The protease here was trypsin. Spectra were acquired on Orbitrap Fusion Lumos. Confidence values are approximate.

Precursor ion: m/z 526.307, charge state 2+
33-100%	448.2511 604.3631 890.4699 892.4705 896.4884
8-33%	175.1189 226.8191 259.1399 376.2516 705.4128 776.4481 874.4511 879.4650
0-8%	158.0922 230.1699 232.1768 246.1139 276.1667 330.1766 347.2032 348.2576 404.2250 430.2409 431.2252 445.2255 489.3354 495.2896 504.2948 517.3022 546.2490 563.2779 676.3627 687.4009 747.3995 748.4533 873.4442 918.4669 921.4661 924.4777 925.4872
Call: (+304.21)-AIDTATR
Confidence: 99%
Formula: C38[13C]7H79N11[15N]2O15 | Theoretical neutral mass: 1050.5994 Da | Matched intensity: 43% | Bonds covered: 6 of 6
Annotated peaks: 158.0922 y1-NH3, 175.1189 y1, 259.1399 y2-NH3, 276.1667 y2, 330.1766 y3-NH3, 347.2032 y3, 348.2576 a1, 376.2516 b1, 430.2409 y4-H2O, 431.2252 y4-NH3, 448.2511 y4, 489.3354 b2, 517.3022 prec-H2O^2+, 546.2490 y5-NH3, 563.2779 y5, 604.3631 b3, 676.3627 y6, 687.4009 b4-H2O, 705.4128 b4, 748.4533 a5, 776.4481 b5